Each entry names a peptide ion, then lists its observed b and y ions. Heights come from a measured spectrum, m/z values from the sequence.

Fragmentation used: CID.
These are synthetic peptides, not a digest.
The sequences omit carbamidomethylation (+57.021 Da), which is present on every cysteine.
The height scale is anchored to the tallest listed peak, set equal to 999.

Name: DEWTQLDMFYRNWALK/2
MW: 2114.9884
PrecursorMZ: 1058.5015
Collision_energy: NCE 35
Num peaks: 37
331.234 41 y3
431.156 42 b3
517.313 42 y4
532.204 73 b4
549.298 10 y8(2+)
614.818 32 y9(2+)
631.356 51 y5
660.262 51 b5
728.874 25 y11(2+)
743.327 7 b11(2+)
773.346 97 b6
787.457 158 y6
792.903 96 y12(2+)
800.348 33 b12(2+)
843.427 170 y13(2+)
888.373 86 b7
893.388 103 b13(2+)
928.907 79 b14(2+)
936.467 602 y14(2+)
950.521 181 y7
985.449 80 b15(2+)
1000.988 999 y15(2+)
1019.414 52 b8
1097.589 168 y8
1166.482 35 b9
1228.630 759 y9
1329.546 39 b10
1343.656 311 y10
1456.741 159 y11
1485.647 118 b11
1584.799 81 y12
1599.690 81 b12
1685.847 35 y13
1785.769 102 b13
1856.806 204 b14
1871.926 2 y14
1969.890 111 b15

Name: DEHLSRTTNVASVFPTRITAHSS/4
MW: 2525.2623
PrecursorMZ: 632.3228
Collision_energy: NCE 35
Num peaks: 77
193.082 42 y2
201.093 43 y4(2+)
245.077 44 b2
248.114 14 b4(2+)
257.808 23 y7(3+)
280.472 8 b7(3+)
291.491 6 y8(3+)
308.158 9 y6(2+)
314.154 16 b8(3+)
330.141 60 y3
352.169 12 b9(3+)
369.680 70 b6(2+)
382.136 336 b3
385.191 28 b10(3+)
386.209 28 y7(2+)
401.178 45 y4
420.204 59 b7(2+)
458.577 97 y13(3+)
470.728 153 b8(2+)
470.904 153 b13(3+)
485.259 191 y9(2+)
491.600 72 y14(3+)
495.220 214 b4
502.226 66 y5
519.927 131 b14(3+)
527.749 662 b9(2+)
529.614 111 y15(3+)
552.278 78 b15(3+)
558.793 235 y10(2+)
563.297 296 y16(3+)
577.283 604 b10(2+)
582.252 144 b5
585.960 171 b16(3+)
596.979 648 y17(3+)
608.328 367 y11(2+)
612.802 919 b11(2+)
615.310 338 y6
637.994 64 b17(3+)
651.844 708 y12(2+)
656.318 253 b12(2+)
675.689 73 b18(3+)
687.362 999 y13(2+)
705.852 126 b13(2+)
709.371 305 b19(3+)
715.719 951 y20(3+)
733.050 126 b20(3+)
738.353 301 b6
761.405 250 y21(3+)
771.411 47 y7
778.737 190 b21(3+)
779.386 365 b14(2+)
793.918 153 y15(2+)
804.419 61 y22(3+)
807.747 74 b22(3+)
839.401 164 b7
844.442 117 y16(2+)
872.458 42 y8
878.437 29 b16(2+)
894.966 114 y17(2+)
940.448 53 b8
956.487 30 b17(2+)
969.511 193 y9
1016.532 11 y19(2+)
1054.491 85 b9
1063.553 49 b19(2+)
1099.072 457 b20(2+)
1116.580 55 y10
1141.604 1 y21(2+)
1153.560 19 b10
1167.601 6 b21(2+)
1206.125 1 y22(2+)
1215.648 2 y11
1224.597 15 b11
1302.680 6 y12
1311.629 6 b12
1410.697 12 b13
1557.766 2 b14

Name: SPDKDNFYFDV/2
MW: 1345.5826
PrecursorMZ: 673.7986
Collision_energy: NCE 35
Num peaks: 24
233.113 94 y2
272.124 3 b5(2+)
300.119 23 b3
329.146 7 b6(2+)
380.182 85 y3
402.680 11 b7(2+)
428.214 45 b4
484.211 80 b8(2+)
524.243 54 y8(2+)
543.241 189 b5
543.245 189 y4
615.259 999 b10(2+)
630.283 41 y10(2+)
657.284 80 b6
690.313 23 y5
804.352 249 b7
804.356 249 y6
919.383 3 y7
967.416 309 b8
1047.478 10 y8
1114.484 233 b9
1162.505 15 y9
1229.511 29 b10
1259.558 1 y10

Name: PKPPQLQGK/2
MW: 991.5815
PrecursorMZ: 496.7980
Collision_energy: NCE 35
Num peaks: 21
147.113 1 y1
204.134 4 y2
223.142 1 y4(2+)
226.155 268 b2
323.208 6 b3
331.205 1 b6(2+)
332.193 2 y3
335.698 4 y6(2+)
384.224 239 y7(2+)
420.261 1 b4
423.745 4 b8(2+)
445.277 4 y4
448.272 23 y8(2+)
548.319 3 b5
573.336 5 y5
661.403 5 b6
670.388 36 y6
767.441 999 y7
789.462 8 b7
846.483 4 b8
895.536 1 y8

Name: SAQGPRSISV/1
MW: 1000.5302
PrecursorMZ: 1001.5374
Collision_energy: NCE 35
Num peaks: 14
287.135 8 b3
318.202 8 y3
344.156 63 b4
405.234 234 y4
441.209 36 b5
561.336 26 y5
597.310 710 b6
658.388 357 y6
684.342 345 b7
715.410 320 y7
797.426 266 b8
843.468 136 y8
884.458 999 b9
914.505 101 y9

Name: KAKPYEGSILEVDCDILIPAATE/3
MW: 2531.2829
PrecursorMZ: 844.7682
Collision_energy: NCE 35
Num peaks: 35
249.108 24 y2
320.145 10 y3
328.234 4 b3
359.200 8 b6(2+)
387.711 45 b7(2+)
391.182 37 y4
425.287 29 b4
431.227 28 b8(2+)
488.235 108 y5
544.311 198 b10(2+)
588.350 63 b5
601.319 153 y6
608.832 79 b11(2+)
658.366 246 b12(2+)
714.403 999 y7
717.393 193 b6
774.414 208 b7
827.487 548 y8
853.409 69 b15(2+)
861.446 58 b8
942.514 46 y9
966.493 294 b17(2+)
1023.035 740 b18(2+)
1071.561 296 b19(2+)
1087.615 593 b10
1102.545 106 y10
1142.598 434 b21(2+)
1193.122 635 b22(2+)
1202.601 540 y22(2+)
1216.657 113 b11
1217.572 106 y11
1315.726 57 b12
1316.640 42 y12
1430.753 41 b13
1445.683 237 y13

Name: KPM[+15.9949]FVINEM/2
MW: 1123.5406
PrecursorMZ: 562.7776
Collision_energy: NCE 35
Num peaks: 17
226.155 160 b2
260.633 5 b4(2+)
279.101 187 y2
310.167 8 b5(2+)
373.190 49 b3
393.144 441 y3
488.252 999 b8(2+)
506.228 232 y4
520.259 71 b4
605.296 85 y5
619.327 398 b5
732.411 833 b6
752.365 228 y6
846.454 508 b7
899.400 65 y7
975.497 948 b8
996.453 10 y8